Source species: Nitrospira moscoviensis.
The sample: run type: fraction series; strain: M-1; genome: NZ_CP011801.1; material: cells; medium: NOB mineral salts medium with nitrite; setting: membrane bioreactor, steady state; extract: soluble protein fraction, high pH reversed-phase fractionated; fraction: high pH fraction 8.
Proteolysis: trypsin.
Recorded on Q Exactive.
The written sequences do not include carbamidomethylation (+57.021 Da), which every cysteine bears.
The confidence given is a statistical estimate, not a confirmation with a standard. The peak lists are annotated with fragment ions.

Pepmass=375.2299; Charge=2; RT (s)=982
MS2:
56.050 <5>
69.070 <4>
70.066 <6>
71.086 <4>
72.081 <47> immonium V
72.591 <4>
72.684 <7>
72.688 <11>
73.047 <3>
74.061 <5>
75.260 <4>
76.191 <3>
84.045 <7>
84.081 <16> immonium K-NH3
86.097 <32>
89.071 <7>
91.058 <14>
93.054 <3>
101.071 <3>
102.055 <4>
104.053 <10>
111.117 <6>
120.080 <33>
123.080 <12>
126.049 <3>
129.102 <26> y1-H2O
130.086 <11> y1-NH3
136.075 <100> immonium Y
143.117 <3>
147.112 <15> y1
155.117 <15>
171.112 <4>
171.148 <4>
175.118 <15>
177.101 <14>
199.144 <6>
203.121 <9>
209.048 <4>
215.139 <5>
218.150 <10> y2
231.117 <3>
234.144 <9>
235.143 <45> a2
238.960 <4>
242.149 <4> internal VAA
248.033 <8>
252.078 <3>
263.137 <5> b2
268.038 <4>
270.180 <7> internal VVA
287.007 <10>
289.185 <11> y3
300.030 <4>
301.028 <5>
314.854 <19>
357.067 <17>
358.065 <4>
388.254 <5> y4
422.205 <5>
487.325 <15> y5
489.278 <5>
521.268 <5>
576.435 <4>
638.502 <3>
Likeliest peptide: YVVVAAK (99%)
Mods: none
Chemical formula: C36H60N8O9
Theoretical neutral mass: 748.4483 Da
Share of listed intensity explained: 46%
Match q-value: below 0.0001
Source protein: Succinate dehydrogenase/fumarate reductase, flavoprotein subunit (sdhA or nadB, A0A0K2G833)
Species: Nitrospira moscoviensis
Neutral mass: 748.445 Da